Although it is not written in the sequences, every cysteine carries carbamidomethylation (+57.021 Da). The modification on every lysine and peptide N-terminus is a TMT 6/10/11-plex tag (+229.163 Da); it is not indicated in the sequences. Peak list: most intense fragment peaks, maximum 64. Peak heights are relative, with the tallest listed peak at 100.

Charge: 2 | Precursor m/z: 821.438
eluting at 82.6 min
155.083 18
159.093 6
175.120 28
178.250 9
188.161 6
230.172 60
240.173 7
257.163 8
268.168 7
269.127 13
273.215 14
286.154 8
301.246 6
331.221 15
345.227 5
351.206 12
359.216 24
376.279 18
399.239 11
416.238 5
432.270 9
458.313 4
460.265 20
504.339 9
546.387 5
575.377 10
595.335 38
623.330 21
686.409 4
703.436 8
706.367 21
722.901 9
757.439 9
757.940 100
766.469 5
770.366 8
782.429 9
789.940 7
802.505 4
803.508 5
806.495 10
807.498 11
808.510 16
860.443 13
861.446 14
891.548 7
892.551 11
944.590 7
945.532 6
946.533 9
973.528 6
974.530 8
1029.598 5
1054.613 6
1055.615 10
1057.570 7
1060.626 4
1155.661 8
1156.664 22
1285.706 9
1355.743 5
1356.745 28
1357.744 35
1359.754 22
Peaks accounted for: 175.120 [y(1)], 230.172 [intact tag], 257.163 [y(2)-NH3], 268.168 [int PGI], 331.221 [a(1)], 345.227 [y(3)], 351.206 [y(6)-NH3 2+], 359.216 [b(1)], 432.270 [a(2)], 458.313 [y(4)], 460.265 [b(2)], 595.335 [a(3)], 623.330 [b(3)], 706.367 [b(4)-CH4SO], 770.366 [b(4)], 808.510 [y(8)-CH4SO], 860.443 [b(6)-CH4SO], 861.446 [b(6)-CH4SO iso1], 973.528 [b(7)-CH4SO]
Top candidate: ETYM(ox)PGIM(ox)LAVR [98%]
PTMs: oxidation on M4 and oxidation on M8
Monoisotopic mass: 1640.8469 Da
Backbone bonds with an ion: 7 of 11
Protein's organism: Desulfitobacterium hafniense
Order not fixed by the main ion series: P5-M8, A10-V11

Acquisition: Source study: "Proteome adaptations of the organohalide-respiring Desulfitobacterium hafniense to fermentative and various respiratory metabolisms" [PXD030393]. Biological source: Desulfitobacterium hafniense DCB-2. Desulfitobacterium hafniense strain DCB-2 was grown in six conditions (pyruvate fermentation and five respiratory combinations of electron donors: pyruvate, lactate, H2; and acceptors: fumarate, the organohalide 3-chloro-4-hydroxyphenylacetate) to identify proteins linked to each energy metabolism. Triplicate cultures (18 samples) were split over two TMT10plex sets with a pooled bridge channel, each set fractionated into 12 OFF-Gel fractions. Proteins were digested with trypsin. Tandem mass spectra were obtained on Orbitrap Fusion Lumos by means of HCD fragmentation.